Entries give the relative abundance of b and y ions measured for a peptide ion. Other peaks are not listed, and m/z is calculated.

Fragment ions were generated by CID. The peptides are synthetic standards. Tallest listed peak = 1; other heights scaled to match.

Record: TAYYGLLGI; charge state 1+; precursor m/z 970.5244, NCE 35
m/z=302.207 | height=0.02 | ann=y3
m/z=336.155 | height=0.01 | ann=b3
m/z=415.292 | height=0.02 | ann=y4
m/z=472.313 | height=0.03 | ann=y5
m/z=499.219 | height=0.01 | ann=b4
m/z=556.240 | height=0.04 | ann=b5
m/z=635.376 | height=0.15 | ann=y6
m/z=669.324 | height=0.39 | ann=b6
m/z=782.408 | height=1.00 | ann=b7
m/z=798.440 | height=0.14 | ann=y7
m/z=839.430 | height=0.43 | ann=b8

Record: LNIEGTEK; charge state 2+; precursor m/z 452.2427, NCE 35
m/z=147.113 | height=0.02 | ann=y1
m/z=228.134 | height=0.63 | ann=b2
m/z=276.155 | height=0.02 | ann=y2
m/z=282.137 | height=0.01 | ann=y5^2
m/z=338.679 | height=0.04 | ann=y6^2
m/z=341.218 | height=0.16 | ann=b3
m/z=377.203 | height=0.02 | ann=y3
m/z=395.701 | height=0.02 | ann=y7^2
m/z=434.225 | height=0.44 | ann=y4
m/z=470.261 | height=0.07 | ann=b4
m/z=527.282 | height=0.01 | ann=b5
m/z=563.267 | height=0.52 | ann=y5
m/z=628.330 | height=0.01 | ann=b6
m/z=676.351 | height=1.00 | ann=y6
m/z=757.373 | height=0.02 | ann=b7
m/z=790.394 | height=0.17 | ann=y7

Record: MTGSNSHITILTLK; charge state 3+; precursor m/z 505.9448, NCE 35
m/z=147.113 | height=0.01 | ann=y1
m/z=233.095 | height=0.07 | ann=b2
m/z=237.668 | height=0.01 | ann=y4^2
m/z=260.197 | height=0.01 | ann=y2
m/z=290.117 | height=0.01 | ann=b3
m/z=294.210 | height=0.01 | ann=y5^2
m/z=358.145 | height=0.01 | ann=b7^2
m/z=361.245 | height=0.01 | ann=y3
m/z=377.149 | height=0.01 | ann=b4
m/z=401.276 | height=0.01 | ann=y7^2
m/z=414.687 | height=0.02 | ann=b8^2
m/z=469.805 | height=0.01 | ann=y8^2
m/z=474.329 | height=0.01 | ann=y4
m/z=491.192 | height=0.01 | ann=b5
m/z=513.321 | height=0.01 | ann=y9^2
m/z=587.413 | height=0.01 | ann=y5
m/z=613.859 | height=0.02 | ann=y11^2
m/z=642.370 | height=1.00 | ann=y12^2
m/z=685.361 | height=0.01 | ann=b13^2
m/z=688.460 | height=0.04 | ann=y6
m/z=692.893 | height=0.89 | ann=y13^2
m/z=715.283 | height=0.01 | ann=b7
m/z=801.544 | height=0.02 | ann=y7
m/z=828.367 | height=0.01 | ann=b8
m/z=938.603 | height=0.01 | ann=y8
m/z=1025.635 | height=0.01 | ann=y9

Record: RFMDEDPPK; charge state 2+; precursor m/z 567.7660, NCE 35
m/z=244.166 | height=0.07 | ann=y2
m/z=293.148 | height=0.01 | ann=y5^2
m/z=304.177 | height=0.01 | ann=b2
m/z=341.218 | height=0.71 | ann=y3
m/z=397.661 | height=0.01 | ann=b6^2
m/z=416.181 | height=0.01 | ann=y7^2
m/z=435.217 | height=0.01 | ann=b3
m/z=446.187 | height=0.01 | ann=b7^2
m/z=456.245 | height=0.01 | ann=y4
m/z=489.715 | height=0.01 | ann=y8^2
m/z=494.713 | height=0.01 | ann=b8^2
m/z=550.244 | height=0.12 | ann=b4
m/z=585.288 | height=0.03 | ann=y5
m/z=679.287 | height=0.03 | ann=b5
m/z=700.315 | height=0.01 | ann=y6
m/z=794.314 | height=1.00 | ann=b6
m/z=831.355 | height=0.01 | ann=y7
m/z=891.367 | height=0.01 | ann=b7
m/z=978.424 | height=0.01 | ann=y8
m/z=988.419 | height=0.01 | ann=b8

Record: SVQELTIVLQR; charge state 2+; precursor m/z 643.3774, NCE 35
m/z=187.108 | height=0.02 | ann=b2
m/z=303.178 | height=0.33 | ann=y2
m/z=315.166 | height=0.08 | ann=b3
m/z=365.235 | height=0.01 | ann=y6^2
m/z=416.262 | height=0.60 | ann=y3
m/z=421.777 | height=0.01 | ann=y7^2
m/z=444.209 | height=0.12 | ann=b4
m/z=486.298 | height=0.02 | ann=y8^2
m/z=515.330 | height=0.91 | ann=y4
m/z=550.327 | height=0.79 | ann=y9^2
m/z=557.293 | height=1.00 | ann=b5
m/z=628.414 | height=0.52 | ann=y5
m/z=658.341 | height=0.17 | ann=b6
m/z=729.462 | height=0.70 | ann=y6
m/z=771.425 | height=0.26 | ann=b7
m/z=842.546 | height=0.21 | ann=y7
m/z=870.493 | height=0.39 | ann=b8
m/z=971.588 | height=0.19 | ann=y8
m/z=983.577 | height=0.26 | ann=b9
m/z=1099.647 | height=0.09 | ann=y9
m/z=1111.636 | height=0.11 | ann=b10
m/z=1198.715 | height=0.01 | ann=y10

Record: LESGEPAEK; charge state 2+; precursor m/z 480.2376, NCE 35
m/z=147.113 | height=0.03 | ann=y1
m/z=243.134 | height=0.43 | ann=b2
m/z=276.155 | height=0.03 | ann=y2
m/z=287.148 | height=0.01 | ann=y5^2
m/z=315.658 | height=0.01 | ann=y6^2
m/z=330.166 | height=0.05 | ann=b3
m/z=347.193 | height=0.06 | ann=y3
m/z=359.174 | height=0.02 | ann=y7^2
m/z=387.187 | height=0.03 | ann=b4
m/z=423.696 | height=0.03 | ann=y8^2
m/z=444.245 | height=0.13 | ann=y4
m/z=516.230 | height=0.03 | ann=b5
m/z=573.288 | height=0.03 | ann=y5
m/z=613.283 | height=0.22 | ann=b6
m/z=630.309 | height=0.07 | ann=y6
m/z=684.320 | height=0.02 | ann=b7
m/z=717.341 | height=1.00 | ann=y7
m/z=813.362 | height=0.07 | ann=b8
m/z=846.384 | height=0.03 | ann=y8

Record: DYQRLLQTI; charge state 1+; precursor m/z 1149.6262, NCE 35
m/z=361.208 | height=0.01 | ann=y3
m/z=407.156 | height=0.01 | ann=b3
m/z=474.292 | height=0.01 | ann=y4
m/z=563.257 | height=0.05 | ann=b4
m/z=587.376 | height=0.01 | ann=y5
m/z=676.341 | height=0.02 | ann=b5
m/z=743.477 | height=0.02 | ann=y6
m/z=789.425 | height=0.03 | ann=b6
m/z=871.536 | height=0.03 | ann=y7
m/z=917.484 | height=0.05 | ann=b7
m/z=1018.532 | height=0.05 | ann=b8
m/z=1034.599 | height=1.00 | ann=y8

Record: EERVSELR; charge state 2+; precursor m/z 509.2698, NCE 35
m/z=175.119 | height=0.09 | ann=y1
m/z=259.092 | height=0.01 | ann=b2
m/z=288.203 | height=0.30 | ann=y2
m/z=301.151 | height=0.01 | ann=b5^2
m/z=302.177 | height=0.01 | ann=y5^2
m/z=365.672 | height=0.01 | ann=b6^2
m/z=380.227 | height=0.28 | ann=y6^2
m/z=415.194 | height=0.04 | ann=b3
m/z=417.246 | height=0.02 | ann=y3
m/z=422.214 | height=0.01 | ann=b7^2
m/z=444.749 | height=1.00 | ann=y7^2
m/z=504.278 | height=0.08 | ann=y4
m/z=514.262 | height=0.01 | ann=b4
m/z=601.294 | height=0.04 | ann=b5
m/z=603.346 | height=0.10 | ann=y5
m/z=730.337 | height=0.28 | ann=b6
m/z=759.447 | height=0.01 | ann=y6
m/z=843.421 | height=0.11 | ann=b7
m/z=888.490 | height=0.01 | ann=y7

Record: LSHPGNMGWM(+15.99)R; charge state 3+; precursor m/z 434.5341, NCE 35
m/z=161.581 | height=0.01 | ann=y2^2
m/z=175.119 | height=0.10 | ann=y1
m/z=201.123 | height=0.06 | ann=b2
m/z=218.121 | height=0.01 | ann=b4^2
m/z=254.620 | height=0.12 | ann=y3^2
m/z=283.131 | height=0.22 | ann=y4^2
m/z=303.653 | height=0.09 | ann=b6^2
m/z=322.154 | height=0.41 | ann=y2
m/z=338.182 | height=0.22 | ann=b3
m/z=348.651 | height=0.39 | ann=y5^2
m/z=369.174 | height=0.73 | ann=b7^2
m/z=397.684 | height=0.46 | ann=b8^2
m/z=405.673 | height=0.24 | ann=y6^2
m/z=482.710 | height=0.85 | ann=y8^2
m/z=490.724 | height=0.21 | ann=b9^2
m/z=492.257 | height=0.19 | ann=b5
m/z=508.234 | height=0.57 | ann=y3
m/z=551.240 | height=0.14 | ann=y9^2
m/z=564.242 | height=0.07 | ann=b10^2
m/z=565.255 | height=1.00 | ann=y4
m/z=594.755 | height=0.70 | ann=y10^2
m/z=606.299 | height=0.30 | ann=b6
m/z=696.296 | height=0.09 | ann=y5
m/z=737.340 | height=0.10 | ann=b7
m/z=794.361 | height=0.05 | ann=b8
m/z=810.339 | height=0.01 | ann=y6
m/z=867.360 | height=0.01 | ann=y7
m/z=964.413 | height=0.01 | ann=y8
m/z=980.441 | height=0.01 | ann=b9

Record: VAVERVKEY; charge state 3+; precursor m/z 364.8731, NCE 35
m/z=171.113 | height=0.12 | ann=b2
m/z=182.081 | height=0.01 | ann=y1
m/z=269.647 | height=0.01 | ann=y4^2
m/z=270.181 | height=0.01 | ann=b3
m/z=278.166 | height=0.01 | ann=b5^2
m/z=311.124 | height=0.01 | ann=y2
m/z=347.698 | height=0.01 | ann=y5^2
m/z=391.748 | height=0.01 | ann=b7^2
m/z=399.224 | height=0.01 | ann=b4
m/z=412.219 | height=0.05 | ann=y6^2
m/z=439.219 | height=0.01 | ann=y3
m/z=456.269 | height=0.01 | ann=b8^2
m/z=461.753 | height=0.88 | ann=y7^2
m/z=497.272 | height=1.00 | ann=y8^2
m/z=538.287 | height=0.01 | ann=y4
m/z=555.325 | height=0.01 | ann=b5
m/z=654.393 | height=0.01 | ann=b6
m/z=694.388 | height=0.01 | ann=y5
m/z=823.431 | height=0.01 | ann=y6
m/z=922.499 | height=0.01 | ann=y7

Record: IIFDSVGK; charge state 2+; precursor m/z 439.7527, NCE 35
m/z=147.113 | height=0.01 | ann=y1
m/z=204.134 | height=0.01 | ann=y2
m/z=227.175 | height=0.25 | ann=b2
m/z=303.203 | height=0.01 | ann=y3
m/z=326.669 | height=0.01 | ann=y6^2
m/z=374.244 | height=0.03 | ann=b3
m/z=383.211 | height=0.02 | ann=y7^2
m/z=390.235 | height=0.01 | ann=y4
m/z=489.271 | height=0.01 | ann=b4
m/z=505.262 | height=0.03 | ann=y5
m/z=576.303 | height=0.01 | ann=b5
m/z=652.330 | height=1.00 | ann=y6
m/z=675.371 | height=0.01 | ann=b6
m/z=732.393 | height=0.01 | ann=b7
m/z=765.414 | height=0.04 | ann=y7

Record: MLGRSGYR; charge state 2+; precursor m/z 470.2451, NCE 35
m/z=175.119 | height=0.46 | ann=y1
m/z=245.132 | height=0.21 | ann=b2
m/z=273.147 | height=0.01 | ann=b5^2
m/z=302.153 | height=0.06 | ann=b3
m/z=319.672 | height=0.06 | ann=y5^2
m/z=338.182 | height=0.04 | ann=y2
m/z=348.183 | height=0.21 | ann=y6^2
m/z=383.189 | height=0.02 | ann=b7^2
m/z=395.204 | height=0.19 | ann=y3
m/z=404.725 | height=0.26 | ann=y7^2
m/z=458.254 | height=0.31 | ann=b4
m/z=482.236 | height=0.68 | ann=y4
m/z=545.286 | height=0.07 | ann=b5
m/z=602.308 | height=0.11 | ann=b6
m/z=638.337 | height=0.01 | ann=y5
m/z=695.358 | height=0.12 | ann=y6
m/z=765.371 | height=1.00 | ann=b7
m/z=808.442 | height=0.02 | ann=y7

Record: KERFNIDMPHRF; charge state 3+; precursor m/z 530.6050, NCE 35
m/z=166.086 | height=0.08 | ann=y1
m/z=207.627 | height=0.01 | ann=b3^2
m/z=230.127 | height=0.02 | ann=y3^2
m/z=258.145 | height=0.01 | ann=b2
m/z=278.653 | height=0.18 | ann=y4^2
m/z=281.161 | height=0.01 | ann=b4^2
m/z=322.187 | height=0.03 | ann=y2
m/z=338.182 | height=0.01 | ann=b5^2
m/z=344.173 | height=0.07 | ann=y5^2
m/z=394.724 | height=0.05 | ann=b6^2
m/z=401.687 | height=0.03 | ann=y6^2
m/z=414.246 | height=0.02 | ann=b3
m/z=452.238 | height=0.19 | ann=b7^2
m/z=458.229 | height=0.08 | ann=y7^2
m/z=459.246 | height=0.10 | ann=y3
m/z=515.250 | height=0.07 | ann=y8^2
m/z=517.758 | height=0.14 | ann=b8^2
m/z=556.299 | height=0.37 | ann=y4
m/z=561.314 | height=0.01 | ann=b4
m/z=566.284 | height=0.04 | ann=b9^2
m/z=634.814 | height=0.03 | ann=b10^2
m/z=666.835 | height=0.03 | ann=y10^2
m/z=675.357 | height=0.05 | ann=b5
m/z=687.340 | height=0.23 | ann=y5
m/z=712.864 | height=0.21 | ann=b11^2
m/z=731.356 | height=1.00 | ann=y11^2
m/z=788.441 | height=0.01 | ann=b6
m/z=802.366 | height=0.06 | ann=y6
m/z=903.468 | height=0.04 | ann=b7
m/z=915.451 | height=0.04 | ann=y7
m/z=1029.493 | height=0.01 | ann=y8
m/z=1034.509 | height=0.02 | ann=b8

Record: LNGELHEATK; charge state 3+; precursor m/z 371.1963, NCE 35
m/z=147.113 | height=0.01 | ann=y1
m/z=228.134 | height=0.14 | ann=b2
m/z=248.160 | height=0.01 | ann=y2
m/z=285.156 | height=0.01 | ann=b3
m/z=293.153 | height=0.02 | ann=y5^2
m/z=319.198 | height=0.01 | ann=y3
m/z=332.674 | height=0.01 | ann=b6^2
m/z=349.695 | height=0.22 | ann=y6^2
m/z=397.196 | height=0.03 | ann=b7^2
m/z=414.198 | height=0.03 | ann=b4
m/z=414.217 | height=0.03 | ann=y7^2
m/z=432.714 | height=0.01 | ann=b8^2
m/z=442.727 | height=0.80 | ann=y8^2
m/z=448.240 | height=0.03 | ann=y4
m/z=483.238 | height=0.17 | ann=b9^2
m/z=499.749 | height=1.00 | ann=y9^2
m/z=527.282 | height=0.01 | ann=b5
m/z=585.299 | height=0.01 | ann=y5
m/z=664.341 | height=0.01 | ann=b6
m/z=698.383 | height=0.01 | ann=y6
m/z=793.384 | height=0.01 | ann=b7
m/z=827.426 | height=0.01 | ann=y7
m/z=965.469 | height=0.01 | ann=b9